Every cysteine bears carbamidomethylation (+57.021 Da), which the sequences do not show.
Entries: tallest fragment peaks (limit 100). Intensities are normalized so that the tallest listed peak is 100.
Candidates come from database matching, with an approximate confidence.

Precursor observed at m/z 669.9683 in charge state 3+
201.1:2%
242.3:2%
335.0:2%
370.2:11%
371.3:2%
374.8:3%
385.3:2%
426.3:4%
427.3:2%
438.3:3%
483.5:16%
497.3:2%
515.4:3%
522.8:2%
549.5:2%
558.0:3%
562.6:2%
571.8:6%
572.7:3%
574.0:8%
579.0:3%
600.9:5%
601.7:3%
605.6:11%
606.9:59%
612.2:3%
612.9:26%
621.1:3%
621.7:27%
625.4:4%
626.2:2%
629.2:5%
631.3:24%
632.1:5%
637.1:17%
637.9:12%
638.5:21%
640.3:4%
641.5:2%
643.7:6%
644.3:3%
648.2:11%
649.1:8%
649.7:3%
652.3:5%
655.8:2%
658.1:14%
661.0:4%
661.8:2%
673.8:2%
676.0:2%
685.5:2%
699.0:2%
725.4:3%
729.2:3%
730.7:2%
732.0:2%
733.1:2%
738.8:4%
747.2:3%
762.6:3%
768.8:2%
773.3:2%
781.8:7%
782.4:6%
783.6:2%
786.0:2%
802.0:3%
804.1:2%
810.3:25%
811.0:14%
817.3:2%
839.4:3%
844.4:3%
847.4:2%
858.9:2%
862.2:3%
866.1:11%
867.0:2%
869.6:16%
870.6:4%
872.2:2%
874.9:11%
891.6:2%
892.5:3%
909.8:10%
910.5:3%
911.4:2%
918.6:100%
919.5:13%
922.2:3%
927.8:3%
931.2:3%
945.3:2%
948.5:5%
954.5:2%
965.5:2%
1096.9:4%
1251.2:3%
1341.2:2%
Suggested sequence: TASEGSEAET[Phospho]PEAPKQPAK, high, 99%
PTMs: phosphorylation on T10
Formula: C80H131N22O36P
Calculated mass: 2006.8834 Da
Mass error: -0.2 ppm
Cleavages seen: 8 of 18
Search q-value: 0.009
Source protein: La-related protein 7 (Larp7, Q05CL8)
Position in protein: 251-269
Species: Mus musculus
Neutral mass: 2006.883 Da
Peaks accounted for: 370.2 y(7)++; 965.5 y(9); 483.5 y(9)++; 574.0 y(10)++; 638.5 y(11)++; 673.8 y(12)++; 810.3 y(15)++; 874.9 y(16)++; 918.6 y(17)++; 612.9 y(17)+++; 862.2 b(9); 866.1 y(16)-H2O++; 869.6 y(17)-H3PO4++; 606.9 y(17)-H2O+++; 644.3 b(7)-H2O; 945.3 b(10)-H3PO4; 621.7 b(13)-H3PO4++; 909.8 y(17)-H2O++ or y(17)-NH3++

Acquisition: Sample source (organism): Mus musculus. Sample conditions: run type: fraction series; material: testis; extract: phosphopeptides, SCX-IMAC enrichment; fraction: 8. Proteins were digested with trypsin. Instrument used: LTQ Orbitrap. Fragmentation used: CID. Fragment tolerance: 0.5 m/z.